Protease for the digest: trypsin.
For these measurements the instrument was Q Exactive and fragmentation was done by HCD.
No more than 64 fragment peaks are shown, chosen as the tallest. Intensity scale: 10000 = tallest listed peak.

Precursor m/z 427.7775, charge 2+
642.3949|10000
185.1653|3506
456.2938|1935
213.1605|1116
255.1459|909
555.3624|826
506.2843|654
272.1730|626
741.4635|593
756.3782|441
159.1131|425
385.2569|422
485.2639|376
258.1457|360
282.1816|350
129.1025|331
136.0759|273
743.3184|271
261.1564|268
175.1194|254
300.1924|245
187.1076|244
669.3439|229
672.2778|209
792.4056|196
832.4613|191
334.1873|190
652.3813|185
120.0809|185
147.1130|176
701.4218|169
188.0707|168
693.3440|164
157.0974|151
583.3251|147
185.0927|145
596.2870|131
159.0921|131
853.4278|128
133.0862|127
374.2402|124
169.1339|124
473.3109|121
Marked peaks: y1 at 175.12, y2 at 272.17, y3 at 385.26, y4 at 456.29, y5 at 555.36, y6 at 642.39, y7 at 741.46, b2 at 213.16, b3 at 300.19, y2-NH3 at 255.15, b3-H2O at 282.18, a2 at 185.17, int. VS-CO at 159.11, int. VS at 187.11, int. SVA at 258.15
Best hit: LVSVALPR
Match confidence: near certain, 99%
Could also be: none
Elemental formula: C39H71N11O10
Calculated mass: 853.5385 Da
Precursor error: +2.2 ppm
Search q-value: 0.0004
Order taken from the database: none